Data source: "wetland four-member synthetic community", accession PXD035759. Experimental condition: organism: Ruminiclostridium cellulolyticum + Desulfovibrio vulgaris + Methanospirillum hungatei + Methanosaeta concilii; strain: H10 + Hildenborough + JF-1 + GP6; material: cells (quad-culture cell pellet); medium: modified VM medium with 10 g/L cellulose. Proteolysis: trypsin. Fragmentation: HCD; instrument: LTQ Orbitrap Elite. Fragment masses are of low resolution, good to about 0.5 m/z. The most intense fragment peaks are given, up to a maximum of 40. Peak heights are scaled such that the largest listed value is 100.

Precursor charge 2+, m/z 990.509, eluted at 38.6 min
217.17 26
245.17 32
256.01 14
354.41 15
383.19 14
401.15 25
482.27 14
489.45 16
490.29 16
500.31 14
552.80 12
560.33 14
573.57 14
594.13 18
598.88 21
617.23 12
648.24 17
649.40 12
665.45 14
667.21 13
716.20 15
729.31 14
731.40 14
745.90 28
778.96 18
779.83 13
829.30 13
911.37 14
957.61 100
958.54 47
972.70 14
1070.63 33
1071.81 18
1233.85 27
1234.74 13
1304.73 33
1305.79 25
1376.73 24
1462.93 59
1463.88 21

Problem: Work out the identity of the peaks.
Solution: {"y4": 489.45, "y5 +A": 560.33, "y9": 957.61, "y10 +I": 1070.63, "y11 +Y": 1233.85, "y12 +A": 1304.73, "y14 +SA": 1462.93, "b2 +MI": 245.17, "b4-H2O": 401.15, "b5-H2O": 500.31, "b8-H2O": 729.31, "a2": 217.17, "a5": 490.29, "y9 isotope": 958.54, "y10 isotope": 1071.81, "y11 isotope": 1234.74, "y12 isotope": 1305.79, "y14 isotope": 1463.88}

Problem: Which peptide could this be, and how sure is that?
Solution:
1. MISSVSAAYIPDNAATLQK (confident, 99%)

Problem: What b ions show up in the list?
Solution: b2.

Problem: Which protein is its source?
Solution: Uncharacterized protein (Ccel_3461, B8I286, Ruminiclostridium cellulolyticum), residues 19 to 37.